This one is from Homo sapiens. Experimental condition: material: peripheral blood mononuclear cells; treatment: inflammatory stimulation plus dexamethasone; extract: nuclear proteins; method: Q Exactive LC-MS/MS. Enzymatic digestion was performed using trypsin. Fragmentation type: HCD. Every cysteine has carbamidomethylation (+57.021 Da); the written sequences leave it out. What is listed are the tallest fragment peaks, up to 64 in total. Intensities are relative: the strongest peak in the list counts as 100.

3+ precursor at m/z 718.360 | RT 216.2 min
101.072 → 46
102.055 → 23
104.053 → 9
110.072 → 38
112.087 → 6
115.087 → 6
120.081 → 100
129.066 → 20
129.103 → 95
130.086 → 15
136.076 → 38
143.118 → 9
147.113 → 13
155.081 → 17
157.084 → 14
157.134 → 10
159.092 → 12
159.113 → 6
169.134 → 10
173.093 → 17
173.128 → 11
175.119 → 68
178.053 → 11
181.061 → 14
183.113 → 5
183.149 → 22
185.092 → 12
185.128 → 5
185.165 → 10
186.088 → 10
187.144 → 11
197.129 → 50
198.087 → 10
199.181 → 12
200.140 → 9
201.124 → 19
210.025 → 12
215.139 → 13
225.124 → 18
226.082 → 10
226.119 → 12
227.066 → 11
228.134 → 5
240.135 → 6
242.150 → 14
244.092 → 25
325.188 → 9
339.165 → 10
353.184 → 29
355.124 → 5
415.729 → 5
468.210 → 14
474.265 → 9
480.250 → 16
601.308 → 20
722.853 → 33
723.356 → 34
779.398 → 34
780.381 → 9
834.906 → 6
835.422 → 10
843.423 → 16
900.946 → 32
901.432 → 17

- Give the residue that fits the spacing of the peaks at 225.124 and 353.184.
  A residue mass of 128.059, that of glutamine (Q), matches the observed gap of 128.060.

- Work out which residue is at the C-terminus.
  R, that is, arginine.

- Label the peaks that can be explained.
  Imm-Q 101.072
Imm-E 102.055
Imm-R-NH3 112.087
y(1) 175.119
a(2) 197.129
b(2) 225.124
a(3) 325.188
b(3) 353.184
y(7)^2 415.729
b(4) 468.210
y(4) 474.265
y(8)^2 480.250
y(10)^2 601.308
y(12)^2 722.853
y(12)^2 M+1 723.356
y(13)^2 779.398
y(14)-NH3^2 834.906
y(14)^2 843.423
y(15)^2 900.946

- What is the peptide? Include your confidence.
  1. (pyro)-QIQDQLNELEERAEALDR (probable, 90%)

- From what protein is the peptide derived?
  RNA polymerase-associated protein RTF1 homolog (RTF1, Q92541), residues 534 to 551.

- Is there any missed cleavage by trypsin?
  1, namely after R12.